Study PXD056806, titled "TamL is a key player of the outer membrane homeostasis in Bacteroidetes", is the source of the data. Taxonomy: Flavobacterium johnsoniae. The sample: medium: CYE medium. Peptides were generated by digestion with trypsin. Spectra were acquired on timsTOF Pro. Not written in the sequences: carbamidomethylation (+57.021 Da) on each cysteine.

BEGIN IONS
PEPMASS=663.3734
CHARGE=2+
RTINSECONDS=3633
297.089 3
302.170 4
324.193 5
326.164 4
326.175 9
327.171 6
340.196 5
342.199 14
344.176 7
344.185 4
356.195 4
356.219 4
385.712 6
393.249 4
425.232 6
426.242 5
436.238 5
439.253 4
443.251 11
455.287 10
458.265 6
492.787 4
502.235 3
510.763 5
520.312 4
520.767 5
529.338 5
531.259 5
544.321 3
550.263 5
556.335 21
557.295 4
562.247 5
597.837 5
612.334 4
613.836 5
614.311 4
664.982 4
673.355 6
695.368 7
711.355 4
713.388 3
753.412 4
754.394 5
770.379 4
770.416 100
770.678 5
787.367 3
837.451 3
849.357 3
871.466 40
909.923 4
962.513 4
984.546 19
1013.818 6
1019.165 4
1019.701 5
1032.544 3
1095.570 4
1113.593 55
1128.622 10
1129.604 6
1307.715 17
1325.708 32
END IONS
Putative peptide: IVELTPNGVIDR
Certainty: 0.90
Chemical formula: C58H100N16O19
Measured neutral mass: 1324.732 Da
Interpreted peaks: b3-H2O = 324.193 | b3 = 342.199 | y7^2 = 385.712 | y8^2 = 436.238 | int VELT = 443.251 | b4 = 455.287 | b5 = 556.335 | y10^2 = 557.295 | y11-H2O^2 = 597.837 | y6 = 673.355 | y7 = 770.416 | y8 = 871.466 | y9 = 984.546 | y10-H2O = 1095.570 | y10 = 1113.593